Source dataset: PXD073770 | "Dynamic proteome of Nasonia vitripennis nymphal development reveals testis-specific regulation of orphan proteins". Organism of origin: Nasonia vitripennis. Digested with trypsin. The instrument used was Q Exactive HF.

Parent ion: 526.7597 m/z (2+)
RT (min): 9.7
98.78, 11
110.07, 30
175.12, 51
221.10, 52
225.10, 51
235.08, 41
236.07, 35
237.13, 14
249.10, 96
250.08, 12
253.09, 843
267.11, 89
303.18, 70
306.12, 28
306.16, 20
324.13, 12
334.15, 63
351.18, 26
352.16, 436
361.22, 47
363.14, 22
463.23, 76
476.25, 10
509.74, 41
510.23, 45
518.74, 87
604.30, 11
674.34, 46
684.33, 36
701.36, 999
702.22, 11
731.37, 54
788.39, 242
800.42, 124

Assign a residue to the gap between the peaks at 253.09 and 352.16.
Observed difference: 99.07. Matching residue: valine (V). Residue mass: 99.07.

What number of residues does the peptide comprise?
9 amino acid residues.

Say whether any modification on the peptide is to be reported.
No, there is none to report.

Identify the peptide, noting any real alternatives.
1. DHVPATEQR - 0.99

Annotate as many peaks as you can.
175.12 [y1], 303.18 [y2], 604.30 [y5], 701.36 [y6], 351.18 [y6^2+], 800.42 [y7], 253.09 [b2], 352.16 [b3], 684.33 [y6-NH3], 235.08 [b2-H2O], 334.15 [b3-H2O], 225.10 [a2], 237.13 [int HV], 110.07 [imm(H)]
Likely also present: EHGGPTDSVR (2+, m/z 527.75): 267.11 [b2], 324.13 [b3], 361.22 [y3], 476.25 [y4], 674.34 [y6], 731.37 [y7], 788.39 [y8]